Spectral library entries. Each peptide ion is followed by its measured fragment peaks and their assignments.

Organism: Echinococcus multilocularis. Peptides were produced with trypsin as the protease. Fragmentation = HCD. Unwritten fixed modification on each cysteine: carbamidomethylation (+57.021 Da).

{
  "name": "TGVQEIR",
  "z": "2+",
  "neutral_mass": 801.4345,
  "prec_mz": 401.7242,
  "mz": [60.045, 70.066, 72.081, 74.061, 84.045, 84.081, 86.097, 88.040, 101.071, 102.055, 110.071, 120.081, 129.066, 129.102, 130.086, 131.081, 141.066, 143.118, 147.113, 157.133, 159.076, 171.076, 175.119, 185.164, 187.071, 189.087, 215.730, 217.081, 231.112, 246.155, 288.203, 302.663, 345.225, 417.245, 458.307, 545.304, 587.350, 592.286, 674.380, 701.393],
  "intensity": [9, 19, 96, 32, 20, 36, 100, 12, 36, 20, 9, 17, 21, 54, 20, 13, 11, 12, 20, 14, 59, 11, 54, 24, 9, 15, 29, 13, 12, 14, 21, 13, 27, 11, 32, 29, 8, 16, 10, 10],
  "label": ["", "", "Imm-V", "a1", "Imm-E-H2O", "", "Imm-L/I", "", "Imm-Q", "Imm-E", "", "", "", "", "", "a2", "b2-H2O", "", "", "", "b2", "", "y1", "", "", "", "", "", "", "", "y2", "", "", "y3", "", "y4", "", "", "", "y6"]
}
Certainty: firm

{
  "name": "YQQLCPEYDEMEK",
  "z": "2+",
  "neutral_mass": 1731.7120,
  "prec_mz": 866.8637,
  "mz": [129.102, 133.043, 136.076, 147.113, 181.097, 214.155, 227.103, 240.098, 242.150, 257.125, 275.103, 285.120, 292.129, 302.663, 309.156, 353.183, 370.211, 385.154, 387.136, 402.181, 403.159, 407.196, 420.188, 452.160, 505.192, 518.229, 533.271, 536.241, 634.236, 651.266, 689.279, 765.271, 814.325, 1022.404, 1040.423, 1183.417, 1200.453, 1313.539, 1424.578, 1425.561],
  "intensity": [6, 13, 100, 8, 44, 10, 10, 8, 7, 9, 21, 5, 68, 11, 7, 6, 5, 8, 5, 9, 10, 11, 39, 5, 14, 5, 9, 14, 12, 13, 6, 6, 14, 5, 76, 5, 33, 13, 11, 6],
  "label": ["y1-H2O", "Imm-C(cam)", "Imm-Y", "y1", "", "int QL-CO", "int PE", "", "int QL", "int QQ", "b2-NH3", "", "b2", "", "", "", "int QQL", "", "int CPE", "b3-H2O", "b3-NH3", "y3", "b3", "", "int PEYD", "y4-H2O", "b4", "y4", "y5-NH3", "y5", "", "int PEYDEM", "y6", "y8-H2O", "y8", "", "y9", "y10", "y11-NH3", ""]
}
Certainty: firm

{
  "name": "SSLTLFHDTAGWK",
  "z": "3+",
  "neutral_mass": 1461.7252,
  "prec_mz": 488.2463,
  "mz": [101.071, 102.055, 110.072, 120.081, 129.066, 129.102, 130.086, 136.076, 147.076, 147.113, 159.091, 171.112, 173.128, 175.071, 175.119, 176.107, 177.102, 187.144, 201.122, 215.139, 221.128, 233.165, 249.123, 249.159, 285.134, 302.655, 349.731, 407.696, 466.240, 481.231, 500.353, 562.297, 579.326, 601.401, 677.326, 698.456, 726.392, 814.384, 815.374, 961.459],
  "intensity": [11, 14, 22, 53, 14, 18, 12, 35, 27, 14, 15, 6, 14, 13, 20, 7, 7, 25, 6, 12, 100, 15, 28, 21, 7, 10, 14, 18, 33, 12, 9, 11, 30, 13, 14, 31, 53, 18, 6, 13],
  "label": ["", "", "Imm-H", "Imm-F", "", "y1-H2O", "y1-NH3", "", "a2", "y1", "Imm-W", "", "", "b2", "", "", "", "", "", "", "", "", "", "", "", "", "", "y7++", "", "y8++", "", "y5", "", "", "y6", "", "", "y7", "", "y8"]
}
Certainty: good

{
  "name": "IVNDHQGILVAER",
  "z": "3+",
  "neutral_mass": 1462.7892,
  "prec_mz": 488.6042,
  "mz": [101.071, 102.055, 110.072, 120.081, 129.103, 136.076, 147.113, 157.133, 158.092, 171.148, 175.119, 185.165, 201.087, 213.159, 217.082, 217.137, 245.132, 253.093, 266.125, 268.165, 288.203, 302.637, 349.126, 367.135, 375.199, 474.267, 494.272, 511.791, 533.251, 587.351, 626.330, 630.285, 667.365, 675.858, 731.388, 757.457, 764.367, 868.482, 877.452, 885.514],
  "intensity": [13, 13, 78, 52, 39, 30, 18, 22, 13, 11, 78, 100, 12, 22, 11, 25, 18, 12, 15, 12, 12, 19, 23, 18, 47, 54, 14, 21, 12, 59, 18, 15, 12, 13, 11, 89, 22, 16, 19, 54],
  "label": ["Imm-Q", "Imm-E", "Imm-H", "", "", "", "", "", "y1-NH3", "", "y1", "a2", "int AE", "b2", "", "", "", "int DH", "int HQ", "", "", "", "", "int NDH", "y3", "y4", "", "y9++", "", "y5", "y11++", "", "", "y12++", "", "y7", "b7", "y8-NH3", "b8", "y8"]
}
Certainty: firm